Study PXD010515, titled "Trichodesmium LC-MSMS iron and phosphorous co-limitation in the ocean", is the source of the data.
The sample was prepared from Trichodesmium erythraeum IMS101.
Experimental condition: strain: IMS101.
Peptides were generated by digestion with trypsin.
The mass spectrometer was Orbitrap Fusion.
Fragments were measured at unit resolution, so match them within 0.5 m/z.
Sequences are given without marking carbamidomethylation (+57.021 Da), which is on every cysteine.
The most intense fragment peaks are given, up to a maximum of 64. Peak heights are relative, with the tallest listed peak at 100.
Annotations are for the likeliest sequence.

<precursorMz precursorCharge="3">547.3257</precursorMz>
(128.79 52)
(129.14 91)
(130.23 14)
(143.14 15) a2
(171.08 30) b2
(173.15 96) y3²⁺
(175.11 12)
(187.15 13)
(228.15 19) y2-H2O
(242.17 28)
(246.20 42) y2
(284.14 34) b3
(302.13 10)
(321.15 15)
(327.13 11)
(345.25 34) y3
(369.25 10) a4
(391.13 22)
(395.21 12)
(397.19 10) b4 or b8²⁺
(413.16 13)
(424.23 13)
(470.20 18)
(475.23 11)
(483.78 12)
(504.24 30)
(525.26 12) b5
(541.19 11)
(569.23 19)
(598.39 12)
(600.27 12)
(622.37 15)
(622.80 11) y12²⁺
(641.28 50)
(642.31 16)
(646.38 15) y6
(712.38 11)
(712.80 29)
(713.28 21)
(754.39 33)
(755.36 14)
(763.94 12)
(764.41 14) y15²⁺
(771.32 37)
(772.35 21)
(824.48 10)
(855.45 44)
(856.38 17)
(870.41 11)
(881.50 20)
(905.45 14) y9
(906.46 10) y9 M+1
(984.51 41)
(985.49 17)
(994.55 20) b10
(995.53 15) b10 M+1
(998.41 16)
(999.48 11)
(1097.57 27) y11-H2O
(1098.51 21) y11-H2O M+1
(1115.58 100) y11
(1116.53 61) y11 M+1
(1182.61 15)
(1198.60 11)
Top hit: IGLLKPLGSDVSDVKV
Est. probability: 99%
Modified residues: none | Formula: C74H130N18O23 | Precursor mass error: -0.2 ppm | Share of listed intensity explained: 40% | Cleavages seen: 9 of 15 | From protein: peptidylprolyl isomerase (Tery_1353, Q116A8) | Location: 236-251 | Species: Trichodesmium erythraeum